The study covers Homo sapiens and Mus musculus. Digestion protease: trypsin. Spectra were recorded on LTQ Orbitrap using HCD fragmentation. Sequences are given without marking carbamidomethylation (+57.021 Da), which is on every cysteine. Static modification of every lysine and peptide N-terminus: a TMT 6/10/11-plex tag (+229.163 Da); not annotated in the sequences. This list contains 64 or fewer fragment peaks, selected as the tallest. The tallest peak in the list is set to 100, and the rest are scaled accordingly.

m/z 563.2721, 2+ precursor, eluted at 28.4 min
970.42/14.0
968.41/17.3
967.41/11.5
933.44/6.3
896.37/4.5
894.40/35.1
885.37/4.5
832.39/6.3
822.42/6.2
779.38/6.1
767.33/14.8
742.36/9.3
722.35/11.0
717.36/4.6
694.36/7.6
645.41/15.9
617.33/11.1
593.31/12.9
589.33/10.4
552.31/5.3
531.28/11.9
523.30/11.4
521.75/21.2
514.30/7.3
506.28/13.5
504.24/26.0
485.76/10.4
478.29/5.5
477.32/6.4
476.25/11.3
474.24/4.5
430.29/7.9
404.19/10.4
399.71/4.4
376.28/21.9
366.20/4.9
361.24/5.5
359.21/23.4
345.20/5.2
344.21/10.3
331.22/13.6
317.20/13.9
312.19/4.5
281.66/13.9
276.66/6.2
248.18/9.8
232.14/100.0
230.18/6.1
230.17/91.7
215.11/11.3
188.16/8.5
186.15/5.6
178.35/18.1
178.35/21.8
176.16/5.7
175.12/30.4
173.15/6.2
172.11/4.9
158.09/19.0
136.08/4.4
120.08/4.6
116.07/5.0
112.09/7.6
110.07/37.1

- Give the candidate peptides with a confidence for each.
    EFSEGDGR, 99%

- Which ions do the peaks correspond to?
  - 232.14: y2
- 230.17: intact tag
- 894.40: b6
- 175.12: y1
- 359.21: b1
- 158.09: y1-NH3
- 767.33: y7
- 331.22: a1
- 506.28: b2
- 593.31: b3
- 215.11: y2-NH3
- 722.35: b4
- 404.19: y4
- 694.36: a4
- 112.09: Imm-R-NH3
- 779.38: b5
- 478.29: a2
- 120.08: Imm-F

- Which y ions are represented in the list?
  y1, y2, y4 and y7.

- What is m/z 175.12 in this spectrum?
  The peak at m/z 175.12 is y1: the last residue (R), charge 1+.